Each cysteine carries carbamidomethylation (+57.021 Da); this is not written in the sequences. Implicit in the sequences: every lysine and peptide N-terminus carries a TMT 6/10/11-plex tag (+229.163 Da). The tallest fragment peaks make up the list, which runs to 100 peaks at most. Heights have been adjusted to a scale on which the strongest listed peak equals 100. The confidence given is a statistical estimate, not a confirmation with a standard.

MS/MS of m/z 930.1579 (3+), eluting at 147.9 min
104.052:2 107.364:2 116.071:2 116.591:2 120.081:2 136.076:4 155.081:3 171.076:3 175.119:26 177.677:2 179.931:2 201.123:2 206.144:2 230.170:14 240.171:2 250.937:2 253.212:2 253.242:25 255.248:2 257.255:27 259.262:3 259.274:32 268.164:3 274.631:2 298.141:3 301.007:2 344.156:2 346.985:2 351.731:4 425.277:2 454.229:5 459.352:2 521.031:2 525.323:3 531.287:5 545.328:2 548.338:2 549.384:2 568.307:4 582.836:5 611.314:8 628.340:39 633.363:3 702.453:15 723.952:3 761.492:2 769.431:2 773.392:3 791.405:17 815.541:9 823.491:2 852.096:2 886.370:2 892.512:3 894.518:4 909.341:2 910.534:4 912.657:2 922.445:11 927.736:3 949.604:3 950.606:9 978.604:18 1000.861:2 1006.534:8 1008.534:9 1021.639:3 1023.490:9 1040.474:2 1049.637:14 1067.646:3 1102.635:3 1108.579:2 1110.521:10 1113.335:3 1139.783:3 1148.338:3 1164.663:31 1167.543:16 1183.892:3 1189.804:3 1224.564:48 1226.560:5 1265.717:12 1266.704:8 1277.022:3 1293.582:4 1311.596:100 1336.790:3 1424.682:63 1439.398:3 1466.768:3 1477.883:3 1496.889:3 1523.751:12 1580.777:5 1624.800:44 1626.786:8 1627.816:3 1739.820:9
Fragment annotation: y1 (175.119); y5 (531.287); y6 (628.340); y7 (791.405); y8 (922.445); y9 (1023.490); y10 (1110.521); y11 (1167.543); y12 (1224.564); y13 (1311.596); y14 (1424.682); y15 (1523.751); y16 (1624.800); y17 (1739.820); b2 (702.453); b2++ (351.731); b3 (815.541); b4 (978.604); b5 (1049.637); b5++ (525.323); b6 (1164.663); b6++ (582.836); b7 (1265.717); b7++ (633.363); y3-NH3 (344.156); y6-NH3 (611.314); y7-H2O (773.392); y13-H2O (1293.582); a4 (950.606); a5 (1021.639); int(PG) (155.081); int(TV) (201.123); int(PGI) (268.164); int(PGIAD) (454.229); Imm-M (104.052); Imm-Y (136.076); whole tag (230.170)
Top candidate: KDLYAN[+0.9840]TVLSGGSTMYPGIADR (confidence 0.99)
Mods: deamidation on N6 | Formula: C117[13C]8H200N28[15N]2O39S | Monoisotopic mass: 2787.4519 Da | Mass error: -0.0 ppm | Share of listed intensity explained: 69% | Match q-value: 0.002 | Measured neutral mass: 2787.452 Da | Order not fixed by the main ion series: K1-D2, G18-D21

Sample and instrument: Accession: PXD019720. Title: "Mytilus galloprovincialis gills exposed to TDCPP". The analysed material came from Mytilus galloprovincialis. Cleaved with trypsin. The mass spectrometer used for acquisition was LTQ Orbitrap Elite.